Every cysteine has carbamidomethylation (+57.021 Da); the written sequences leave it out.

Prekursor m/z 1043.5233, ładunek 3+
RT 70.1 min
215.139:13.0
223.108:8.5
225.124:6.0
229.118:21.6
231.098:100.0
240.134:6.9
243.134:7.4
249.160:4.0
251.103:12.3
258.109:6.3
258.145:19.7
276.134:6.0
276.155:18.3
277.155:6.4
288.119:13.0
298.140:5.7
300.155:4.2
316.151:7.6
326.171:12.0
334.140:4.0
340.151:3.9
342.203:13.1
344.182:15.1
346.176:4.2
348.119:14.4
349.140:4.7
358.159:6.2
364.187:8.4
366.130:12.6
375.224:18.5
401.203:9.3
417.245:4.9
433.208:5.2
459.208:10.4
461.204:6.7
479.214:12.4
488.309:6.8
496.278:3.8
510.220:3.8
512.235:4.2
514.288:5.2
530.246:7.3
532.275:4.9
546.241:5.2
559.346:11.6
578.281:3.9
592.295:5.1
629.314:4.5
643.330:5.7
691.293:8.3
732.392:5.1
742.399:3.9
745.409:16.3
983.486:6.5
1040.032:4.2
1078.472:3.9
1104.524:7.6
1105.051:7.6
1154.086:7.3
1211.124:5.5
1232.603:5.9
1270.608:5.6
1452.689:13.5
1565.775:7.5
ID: TELDSYLVEITADILGYKDEDGEALVEK
Match probability: 99%
Mods: none
Calculated mass: 3127.5336 Da
Error: +4.6 ppm
Backbone bonds with an ion: 15 of 27
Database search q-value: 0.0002
Precursor neutral mass: 3127.548 Da
Residues whose order the peaks leave open: T1-E2, Y6-L7, V8-E9, T11-I14, G16-Y17, K18-D21, G22-E23, E27-K28
Ion assignments: 215.139 internal IT, 223.108 internal SY-CO, 225.124 internal EL-H2O, 229.118 internal LD, 231.098 b(2), 243.134 internal EL, 249.160 internal YL-CO, 251.103 internal SY, 258.109 internal GEA, 258.145 y(2)-H2O, 276.155 y(2), 277.155 internal YL, 288.119 internal TAD, 298.140 internal LDS-H2O, 300.155 internal ADI, 316.151 internal LDS, 326.171 b(3)-H2O, 340.151 internal ELD-H2O, 342.203 internal LVE, 344.182 b(3), 346.176 internal SYL-H2O, 348.119 internal DSY-H2O, 358.159 internal ELD, 364.187 internal SYL, 366.130 internal DSY, 375.224 y(3), 401.203 internal ITAD, 459.208 b(4), 479.214 internal LDSY, 488.309 y(4), 546.241 b(5), 559.346 y(5), 691.293 b(6)-H2O, 745.409 y(7), 983.486 y(18)++, 1040.032 y(19)++, 1154.086 y(21)++, 1232.603 y(11), 1452.689 y(13), 1565.775 y(14)

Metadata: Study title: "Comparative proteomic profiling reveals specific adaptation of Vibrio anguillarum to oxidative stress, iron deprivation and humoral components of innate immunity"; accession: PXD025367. The sample is from Vibrio anguillarum. Proteins were digested with trypsin. Acquisition details: instrument Q Exactive, fragmentation HCD.